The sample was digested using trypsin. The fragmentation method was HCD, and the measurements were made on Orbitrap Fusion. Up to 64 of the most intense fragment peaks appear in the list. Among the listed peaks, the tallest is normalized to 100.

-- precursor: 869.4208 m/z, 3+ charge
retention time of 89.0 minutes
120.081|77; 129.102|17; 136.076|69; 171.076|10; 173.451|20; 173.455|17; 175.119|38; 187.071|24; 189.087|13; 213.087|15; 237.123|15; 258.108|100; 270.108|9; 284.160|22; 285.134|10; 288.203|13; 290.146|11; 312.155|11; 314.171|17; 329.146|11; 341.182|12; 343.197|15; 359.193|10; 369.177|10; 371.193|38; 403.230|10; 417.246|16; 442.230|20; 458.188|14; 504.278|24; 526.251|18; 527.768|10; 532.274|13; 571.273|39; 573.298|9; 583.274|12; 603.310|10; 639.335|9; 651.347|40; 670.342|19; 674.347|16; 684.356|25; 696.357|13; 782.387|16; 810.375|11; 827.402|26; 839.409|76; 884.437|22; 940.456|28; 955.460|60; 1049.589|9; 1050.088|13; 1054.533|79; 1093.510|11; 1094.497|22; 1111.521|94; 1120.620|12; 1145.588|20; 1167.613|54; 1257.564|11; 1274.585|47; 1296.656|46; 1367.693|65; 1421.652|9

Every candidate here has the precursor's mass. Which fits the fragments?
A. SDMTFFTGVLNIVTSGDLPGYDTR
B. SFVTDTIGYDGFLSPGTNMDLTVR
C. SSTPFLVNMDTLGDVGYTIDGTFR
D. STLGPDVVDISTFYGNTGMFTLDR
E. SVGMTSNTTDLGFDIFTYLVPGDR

Choice D (STLGPDVVDISTFYGNTGMFTLDR). In terms of matched b and y ions, the counts are 1 for A, 1 for B, 1 for C, 16 for D and 2 for E.

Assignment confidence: 0.99
Assignments: 120.081 (immonium F), 136.076 (immonium Y), 171.076 (b2-H2O), 175.119 (y1), 189.087 (b2), 213.087 (internal PD), 270.108 (internal GPD), 284.160 (b3-H2O), 290.146 (y2), 312.155 (internal PDV), 314.171 (internal DVV), 341.182 (b4-H2O), 359.193 (b4), 369.177 (internal GPDV), 403.230 (y3), 504.278 (y4), 526.251 (internal PDVVD), 571.273 (b6), 639.335 (internal PDVVDI), 651.347 (y5), 670.342 (b7), 782.387 (y6), 839.409 (y7), 884.437 (b9), 940.456 (y8), 1093.510 (y10-H2O), 1094.497 (y10-NH3), 1111.521 (y10), 1257.564 (y11-NH3), 1274.585 (y11), 1421.652 (y12)